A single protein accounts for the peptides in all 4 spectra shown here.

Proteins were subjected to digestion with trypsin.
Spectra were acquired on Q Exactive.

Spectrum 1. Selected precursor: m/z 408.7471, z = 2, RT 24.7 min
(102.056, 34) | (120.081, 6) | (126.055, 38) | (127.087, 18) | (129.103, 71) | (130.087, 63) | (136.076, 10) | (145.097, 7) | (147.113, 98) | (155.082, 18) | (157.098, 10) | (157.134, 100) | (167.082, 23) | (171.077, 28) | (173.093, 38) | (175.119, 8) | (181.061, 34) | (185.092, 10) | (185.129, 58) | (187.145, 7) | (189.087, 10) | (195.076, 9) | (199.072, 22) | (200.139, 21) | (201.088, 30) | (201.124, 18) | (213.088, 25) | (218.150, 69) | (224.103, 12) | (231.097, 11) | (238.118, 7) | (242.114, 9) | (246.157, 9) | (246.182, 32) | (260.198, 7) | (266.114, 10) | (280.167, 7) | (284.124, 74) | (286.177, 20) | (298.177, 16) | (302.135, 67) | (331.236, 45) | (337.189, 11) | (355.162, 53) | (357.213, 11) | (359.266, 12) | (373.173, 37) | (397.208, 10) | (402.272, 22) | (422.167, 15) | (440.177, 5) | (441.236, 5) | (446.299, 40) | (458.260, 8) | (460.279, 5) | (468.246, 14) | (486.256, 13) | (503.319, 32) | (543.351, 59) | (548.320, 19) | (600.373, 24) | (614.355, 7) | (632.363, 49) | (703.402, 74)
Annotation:
m/z 102.056: imm. E
m/z 129.103: y1-H2O
m/z 130.087: y1-NH3
m/z 147.113: y1
m/z 157.134: a2
m/z 185.129: b2
m/z 200.139: y2-H2O
m/z 201.124: y2-NH3
m/z 218.150: y2
m/z 284.124: int AET-H2O
m/z 286.177: a3
m/z 302.135: int AET
m/z 331.236: y3
m/z 357.213: int TALA
m/z 373.173: int AETA
m/z 397.208: b4-H2O
m/z 402.272: y4
m/z 458.260: a5
m/z 468.246: b5-H2O
m/z 486.256: b5
m/z 503.319: y5
m/z 614.355: y6-H2O
m/z 632.363: y6
m/z 703.402: y7
Top candidate: IAETALAK - 99%

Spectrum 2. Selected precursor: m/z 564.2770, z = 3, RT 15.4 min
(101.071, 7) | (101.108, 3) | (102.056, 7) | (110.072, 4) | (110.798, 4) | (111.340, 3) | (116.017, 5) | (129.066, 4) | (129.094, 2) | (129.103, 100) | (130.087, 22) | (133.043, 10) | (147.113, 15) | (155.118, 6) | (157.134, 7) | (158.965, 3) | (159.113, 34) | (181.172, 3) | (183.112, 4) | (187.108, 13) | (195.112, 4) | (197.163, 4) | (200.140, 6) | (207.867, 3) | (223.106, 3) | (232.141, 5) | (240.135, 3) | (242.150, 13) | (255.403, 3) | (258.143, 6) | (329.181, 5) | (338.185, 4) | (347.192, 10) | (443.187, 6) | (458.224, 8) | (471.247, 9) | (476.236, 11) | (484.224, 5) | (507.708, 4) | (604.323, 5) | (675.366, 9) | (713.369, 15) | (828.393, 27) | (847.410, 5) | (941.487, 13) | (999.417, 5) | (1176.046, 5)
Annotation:
m/z 101.071: imm. Q
m/z 101.108: a1
m/z 102.056: imm. E
m/z 129.103: y1-H2O
m/z 130.087: y1-NH3
m/z 133.043: imm. C(cam)
m/z 147.113: y1
m/z 183.112: b2-NH3
m/z 200.140: b2
m/z 258.143: y2-H2O
m/z 329.181: y3-H2O
m/z 338.185: y6(2+)
m/z 347.192: y3
m/z 458.224: y4-H2O
m/z 476.236: y4
m/z 604.323: y5
m/z 675.366: y6
m/z 847.410: y8
m/z 999.417: b9-NH3
Top candidate: KALQEC(+57.02)NGDAKEAEK - 99%

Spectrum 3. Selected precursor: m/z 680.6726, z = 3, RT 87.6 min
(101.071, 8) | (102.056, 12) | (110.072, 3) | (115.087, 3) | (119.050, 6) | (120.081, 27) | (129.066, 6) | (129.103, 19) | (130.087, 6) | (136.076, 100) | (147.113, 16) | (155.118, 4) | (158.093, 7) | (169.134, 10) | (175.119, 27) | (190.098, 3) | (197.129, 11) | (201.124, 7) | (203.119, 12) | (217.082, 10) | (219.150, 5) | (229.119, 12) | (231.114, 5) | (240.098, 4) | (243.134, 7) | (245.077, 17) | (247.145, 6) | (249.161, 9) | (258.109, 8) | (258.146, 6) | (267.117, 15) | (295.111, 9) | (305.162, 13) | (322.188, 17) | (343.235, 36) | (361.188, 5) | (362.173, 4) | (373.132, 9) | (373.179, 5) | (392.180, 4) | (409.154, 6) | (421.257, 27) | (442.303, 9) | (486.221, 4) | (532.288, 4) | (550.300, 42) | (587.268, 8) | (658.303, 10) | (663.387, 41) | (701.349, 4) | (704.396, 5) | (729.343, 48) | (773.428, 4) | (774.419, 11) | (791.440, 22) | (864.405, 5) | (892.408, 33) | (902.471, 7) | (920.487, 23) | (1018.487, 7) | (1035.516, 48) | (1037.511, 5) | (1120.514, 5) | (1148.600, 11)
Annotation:
m/z 101.071: imm. Q
m/z 102.056: imm. E
m/z 120.081: imm. F
m/z 136.076: imm. Y
m/z 158.093: y1-NH3
m/z 175.119: y1
m/z 201.124: int ID-CO
m/z 217.082: int ED-CO
m/z 219.150: int VF-CO
m/z 229.119: int ID
m/z 240.098: int EQ-H2O
m/z 243.134: int LE
m/z 245.077: int ED
m/z 247.145: int VF
m/z 258.109: int EQ
m/z 258.146: b2
m/z 305.162: y2-NH3
m/z 322.188: y2
m/z 392.180: int YID
m/z 421.257: y3
m/z 486.221: int IDEQ
m/z 532.288: y4-H2O
m/z 550.300: y4
m/z 587.268: b5
m/z 658.303: b6
m/z 663.387: y5
m/z 701.349: a7
m/z 729.343: b7
m/z 773.428: y6-H2O
m/z 774.419: y6-NH3
m/z 791.440: y6
m/z 892.408: b8
m/z 902.471: y7-H2O
m/z 920.487: y7
m/z 1018.487: y8-NH3
m/z 1035.516: y8
m/z 1120.514: b10
m/z 1148.600: y9
Top candidate: KEDVDAAYIDEQLEVFR - 99%
Probable second peptide in the scan: M(+15.99)FNFVFDVPVK [z=2] - y1 147.113, b2 295.111, y3 343.235, b3 409.154, y4 442.303, y6 704.396

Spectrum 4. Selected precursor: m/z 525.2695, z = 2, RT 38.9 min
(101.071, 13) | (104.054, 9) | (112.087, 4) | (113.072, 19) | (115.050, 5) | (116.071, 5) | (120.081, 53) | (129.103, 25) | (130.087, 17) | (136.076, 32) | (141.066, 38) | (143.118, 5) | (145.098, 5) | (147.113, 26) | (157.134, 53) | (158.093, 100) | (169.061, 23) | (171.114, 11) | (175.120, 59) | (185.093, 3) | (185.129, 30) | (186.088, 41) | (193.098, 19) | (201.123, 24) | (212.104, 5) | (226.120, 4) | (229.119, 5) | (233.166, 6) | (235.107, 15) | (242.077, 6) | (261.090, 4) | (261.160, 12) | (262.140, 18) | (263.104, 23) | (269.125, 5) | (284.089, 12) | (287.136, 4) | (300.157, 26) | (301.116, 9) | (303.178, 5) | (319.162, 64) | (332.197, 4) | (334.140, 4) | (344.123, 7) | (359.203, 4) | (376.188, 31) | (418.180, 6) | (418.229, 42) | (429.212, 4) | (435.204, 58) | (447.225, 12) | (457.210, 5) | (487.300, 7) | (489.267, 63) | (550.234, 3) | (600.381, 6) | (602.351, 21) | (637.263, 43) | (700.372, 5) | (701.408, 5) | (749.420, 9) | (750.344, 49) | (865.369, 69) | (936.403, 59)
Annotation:
m/z 120.081: imm. F
m/z 129.103: y1-H2O
m/z 130.087: y1-NH3
m/z 147.113: y1
m/z 158.093: a2
m/z 169.061: b2-NH3
m/z 186.088: b2
m/z 262.140: y2
m/z 284.089: b3-NH3
m/z 301.116: b3
m/z 319.162: y3
m/z 332.197: int FIA
m/z 334.140: int ADF
m/z 376.188: int DFI
m/z 418.229: y4
m/z 447.225: int ADFI
m/z 489.267: y5
m/z 602.351: y6
m/z 749.420: y7
Top candidate: NADFIAVGDK - 99%
Probable second peptide in the scan: IADLSDMER [z=2] - y1 175.120, b2 185.129, b3 300.157, y3 435.204, y4 550.234, y5 637.263, y6 750.344, y7 865.369

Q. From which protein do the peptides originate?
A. Elongation factor Ts (tsf, A0AA87TEG1, Treponema medium).

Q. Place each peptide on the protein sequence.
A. KALQECNGDAKEAEK (24-38), NADFIAVGDK (85-94), IAETALAK (95-102), KEDVDAAYIDEQLEVFR (192-208).

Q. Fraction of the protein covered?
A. 50 of 278 residues covered (18%).